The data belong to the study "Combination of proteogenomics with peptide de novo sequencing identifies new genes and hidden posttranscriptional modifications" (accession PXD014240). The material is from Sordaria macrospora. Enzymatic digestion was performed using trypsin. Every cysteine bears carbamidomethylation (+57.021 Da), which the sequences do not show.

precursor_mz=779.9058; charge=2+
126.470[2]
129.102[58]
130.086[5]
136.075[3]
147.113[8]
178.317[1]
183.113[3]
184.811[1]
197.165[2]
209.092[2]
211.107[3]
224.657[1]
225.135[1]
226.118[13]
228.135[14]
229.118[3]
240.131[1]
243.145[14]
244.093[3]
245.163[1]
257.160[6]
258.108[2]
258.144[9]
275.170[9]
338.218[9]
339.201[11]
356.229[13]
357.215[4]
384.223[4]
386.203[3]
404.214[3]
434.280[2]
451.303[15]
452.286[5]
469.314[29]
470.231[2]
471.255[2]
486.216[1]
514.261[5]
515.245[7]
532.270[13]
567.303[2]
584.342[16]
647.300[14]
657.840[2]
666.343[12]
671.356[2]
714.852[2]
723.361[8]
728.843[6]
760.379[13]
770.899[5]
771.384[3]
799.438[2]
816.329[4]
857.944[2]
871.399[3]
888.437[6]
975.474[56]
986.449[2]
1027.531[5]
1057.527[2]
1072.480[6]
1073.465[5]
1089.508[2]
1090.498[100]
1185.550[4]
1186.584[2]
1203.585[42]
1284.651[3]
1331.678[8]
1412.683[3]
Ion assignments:
147.113 y1 +K
275.170 y2 +Q
404.214 y3 +E
532.270 y4 +Q
647.300 y5 +D
760.379 y6 +L
888.437 y7 +Q
975.474 y8 +S
1090.498 y9 +N[Deamidated]
1203.585 y10 +L
1331.678 y11 +K
666.343 y11^2+
723.361 y12^2+ +N
228.135 b2 +IN
356.229 b3 +K
469.314 b4 +L
584.342 b5 +N[Deamidated]
799.438 b7 +SQ
1027.531 b9 +LD
1284.651 b11 +QE
1412.683 b12 +Q
129.102 y1-H2O
130.086 y1-NH3
257.160 y2-H2O
258.144 y2-NH3
386.203 y3-H2O
514.261 y4-H2O
515.245 y4-NH3
871.399 y7-NH3
1072.480 y9-H2O
1073.465 y9-NH3
657.840 y11-NH3^2+
714.852 y12-NH3^2+
211.107 b2-NH3
338.218 b3-H2O
339.201 b3-NH3
451.303 b4-H2O
452.286 b4-NH3
567.303 b5-NH3
770.899 precursor-H2O^2+
771.384 precursor-NH3^2+
229.118 int(LN[Deamidated])
243.145 int(NK)
244.093 int(DQ)
258.108 int(QE)
357.215 int(KLN[Deamidated])
471.255 int(NKLN[Deamidated])
486.216 int(LDQE)
Peptide call: INKLN[Deamidated]SQLDQEQK
Chance of being right: 99%
PTMs: deamidation on N5
Calculated monoisotopic mass: 1557.7999 Da
Mass error: -1.8 ppm
Matched intensity: 90%
Source protein: ABC transporter domain-containing protein (SMACR_02792, A0A8S8ZVH1)
Residues the ladder does not order: none